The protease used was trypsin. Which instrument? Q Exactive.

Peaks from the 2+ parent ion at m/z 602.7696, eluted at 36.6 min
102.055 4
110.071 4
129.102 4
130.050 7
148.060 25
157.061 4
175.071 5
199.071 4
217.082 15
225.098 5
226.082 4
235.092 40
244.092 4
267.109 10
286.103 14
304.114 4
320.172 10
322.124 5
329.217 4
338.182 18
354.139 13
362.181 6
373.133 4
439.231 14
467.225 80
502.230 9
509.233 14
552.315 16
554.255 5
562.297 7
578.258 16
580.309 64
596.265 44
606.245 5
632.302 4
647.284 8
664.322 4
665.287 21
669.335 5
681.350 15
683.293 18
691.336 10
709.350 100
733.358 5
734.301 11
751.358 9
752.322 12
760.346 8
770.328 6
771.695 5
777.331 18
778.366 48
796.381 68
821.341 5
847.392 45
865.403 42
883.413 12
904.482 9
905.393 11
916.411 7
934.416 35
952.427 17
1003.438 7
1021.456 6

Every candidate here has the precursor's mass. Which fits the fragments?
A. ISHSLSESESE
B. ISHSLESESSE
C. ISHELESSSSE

Answer: C
The matched b and y ions number 3 for A, 5 for B and 9 for C.

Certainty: 0.99
Fragment ions:
- 709.350: b6
- 467.225: b4
- 796.381: b7
- 580.309: b5
- 778.366: b7-H2O
- 865.403: b8-H2O
- 235.092: y2
- 148.060: y1
- 338.182: b3
- 952.427: b9-H2O
- 552.315: a5
- 217.082: y2-H2O
- 509.233: internal HELE
- 439.231: a4
- 354.139: internal SHE
- 883.413: b8
- 691.336: b6-H2O
- 320.172: b3-H2O
- 267.109: internal HE
- 562.297: b5-H2O
- 130.050: y1-H2O
- 175.071: internal SS
- 322.124: y3
- 225.098: internal SH
- 102.055: E immonium
- 110.071: H immonium
- 304.114: y3-H2O
- 157.061: internal SS-H2O